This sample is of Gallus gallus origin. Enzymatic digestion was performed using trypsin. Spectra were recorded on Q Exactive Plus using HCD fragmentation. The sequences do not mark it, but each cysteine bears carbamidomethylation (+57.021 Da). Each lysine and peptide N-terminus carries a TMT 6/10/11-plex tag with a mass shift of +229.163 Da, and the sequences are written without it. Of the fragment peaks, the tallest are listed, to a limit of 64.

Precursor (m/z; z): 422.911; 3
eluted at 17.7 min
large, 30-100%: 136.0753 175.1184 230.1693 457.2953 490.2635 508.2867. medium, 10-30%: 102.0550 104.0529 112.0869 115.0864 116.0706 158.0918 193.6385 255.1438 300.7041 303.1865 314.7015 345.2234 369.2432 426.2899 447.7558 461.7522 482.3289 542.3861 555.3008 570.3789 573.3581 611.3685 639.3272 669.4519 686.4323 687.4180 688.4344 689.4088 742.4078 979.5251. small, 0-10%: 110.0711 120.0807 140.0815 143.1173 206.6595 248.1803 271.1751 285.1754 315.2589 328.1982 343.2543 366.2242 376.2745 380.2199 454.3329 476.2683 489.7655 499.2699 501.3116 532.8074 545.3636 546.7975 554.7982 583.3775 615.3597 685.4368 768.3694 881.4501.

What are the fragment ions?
{"175.12": "y1 +R", "345.22": "y3 +GI", "508.29": "y4 +Y", "639.33": "y5 +M", "768.37": "y6 +E", "881.45": "y7 +L", "193.64": "b1^2 +R", "314.70": "b3^2 +LE", "380.22": "b4^2 +M", "461.75": "b5^2 +Y", "979.53": "b6 +G", "490.26": "b6^2", "158.09": "y1-NH3", "271.18": "y2-NH3", "328.20": "y3-NH3", "482.33": "b2-NH3", "611.37": "b3-NH3", "742.41": "b4-NH3", "102.06": "immonium E", "104.05": "immonium M", "112.09": "immonium R-NH3", "136.08": "immonium Y", "230.17": "whole tag"}

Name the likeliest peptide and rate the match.
RLEMYGIR, probability 99%